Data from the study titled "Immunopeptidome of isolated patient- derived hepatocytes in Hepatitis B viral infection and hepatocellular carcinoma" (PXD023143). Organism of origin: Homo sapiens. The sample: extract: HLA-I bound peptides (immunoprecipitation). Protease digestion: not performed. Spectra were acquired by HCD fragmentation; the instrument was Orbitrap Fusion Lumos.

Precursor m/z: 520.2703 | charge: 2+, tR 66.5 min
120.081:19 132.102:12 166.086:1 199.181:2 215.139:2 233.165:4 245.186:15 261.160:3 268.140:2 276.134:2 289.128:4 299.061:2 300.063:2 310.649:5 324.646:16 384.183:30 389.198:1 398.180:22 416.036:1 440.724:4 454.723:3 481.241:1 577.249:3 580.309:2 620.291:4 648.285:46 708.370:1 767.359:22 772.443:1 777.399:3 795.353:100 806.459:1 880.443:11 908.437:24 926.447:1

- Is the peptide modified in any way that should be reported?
  Yes, the following: cyclisation to pyroglutamate on the N-terminus.

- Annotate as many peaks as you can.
  y1 +I = 132.102, y2 +L = 245.186, b2 +(-17.03)-QR = 268.140, b5 +HDG = 577.249, b5^2 = 289.128, b6 +A = 648.285, b6^2 = 324.646, b7 +F = 795.353, b7^2 = 398.180, b8 +L = 908.437, b8^2 = 454.723, a6 = 620.291, a7 = 767.359, a8 = 880.443, FL-CO internal = 233.165, FL internal = 261.160, GAF internal = 276.134, F immonium = 120.081

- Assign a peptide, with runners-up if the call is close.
    (-17.03)-QRHDGAFLI (high, 99%)

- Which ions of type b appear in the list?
  b2, b5, b6, b7 and b8.

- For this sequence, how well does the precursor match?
  The calculated m/z comes out at 520.2696, for an error of +1.3 ppm.

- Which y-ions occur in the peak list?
  y1 and y2.